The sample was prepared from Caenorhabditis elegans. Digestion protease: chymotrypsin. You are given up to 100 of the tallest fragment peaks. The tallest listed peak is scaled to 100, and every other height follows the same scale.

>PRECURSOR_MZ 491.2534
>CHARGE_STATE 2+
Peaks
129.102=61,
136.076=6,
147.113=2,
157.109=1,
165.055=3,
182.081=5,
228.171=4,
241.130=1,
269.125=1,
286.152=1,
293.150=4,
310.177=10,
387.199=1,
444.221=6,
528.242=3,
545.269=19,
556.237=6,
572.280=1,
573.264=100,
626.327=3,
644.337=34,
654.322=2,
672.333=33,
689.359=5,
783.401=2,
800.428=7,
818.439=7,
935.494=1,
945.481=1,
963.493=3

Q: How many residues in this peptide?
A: The peptide is 8 residues long.

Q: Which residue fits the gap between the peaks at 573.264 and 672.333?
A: Measured gap 99.069 versus residue mass 99.068: a match to valine (V).

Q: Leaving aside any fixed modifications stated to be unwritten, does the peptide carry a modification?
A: No, nothing to report.

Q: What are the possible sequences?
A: {"RETGEVKY": "confident"}

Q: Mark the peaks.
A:
136.076: Imm-Y
182.081: y1
228.171: internal VK
269.125: b2-NH3
286.152: b2
293.150: y2-NH3
310.177: y2
387.199: b3
444.221: b4
545.269: a5
556.237: b5-NH3
573.264: b5
644.337: a6
654.322: b6-H2O
672.333: b6
783.401: b7-NH3
800.428: b7

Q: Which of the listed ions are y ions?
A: y1 and y2.

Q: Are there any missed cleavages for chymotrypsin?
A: It has none.

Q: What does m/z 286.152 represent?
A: m/z 286.152, ion b2, the first 2 residues (RE), charge 1+.